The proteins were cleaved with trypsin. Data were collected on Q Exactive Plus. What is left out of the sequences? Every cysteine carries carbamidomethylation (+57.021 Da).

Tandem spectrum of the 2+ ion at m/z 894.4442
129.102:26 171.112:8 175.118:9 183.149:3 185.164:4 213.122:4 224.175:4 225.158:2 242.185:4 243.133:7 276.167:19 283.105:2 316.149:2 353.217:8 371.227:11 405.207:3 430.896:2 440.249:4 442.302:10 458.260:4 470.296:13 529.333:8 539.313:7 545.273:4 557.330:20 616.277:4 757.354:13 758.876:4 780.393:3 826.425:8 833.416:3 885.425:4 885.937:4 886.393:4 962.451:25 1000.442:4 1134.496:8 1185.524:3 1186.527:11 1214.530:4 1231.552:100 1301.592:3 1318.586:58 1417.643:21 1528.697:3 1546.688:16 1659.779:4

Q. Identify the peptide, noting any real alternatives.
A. KLEVSPGDEQSNVETR
Est. probability: 0.99

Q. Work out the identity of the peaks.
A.
175.118	y1
276.167	y2
405.207	y3
833.416	y7
962.451	y8
1134.496	y10
1231.552	y11
616.277	y11++
1318.586	y12
1417.643	y13
1546.688	y14
1659.779	y15
242.185	b2
371.227	b3
470.296	b4
557.330	b5
826.425	b8
1214.530	y11-NH3
1528.697	y14-H2O
224.175	b2-H2O
225.158	b2-NH3
353.217	b3-H2O
539.313	b5-H2O
442.302	a4
529.333	a5
885.425	precursor-H2O++
885.937	precursor-NH3++
243.133	internal-LE
316.149	internal-EVS

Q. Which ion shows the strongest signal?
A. The ion observed at m/z 1231.552 is y11. It represents the last 11 residues (PGDEQSNVETR), charge 1+.

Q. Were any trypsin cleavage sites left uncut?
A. The enzyme failed to cut after K1, giving a count of 1.

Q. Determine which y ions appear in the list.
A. y1, y2, y3, y7, y8, y10, y11, y12, y13, y14 and y15.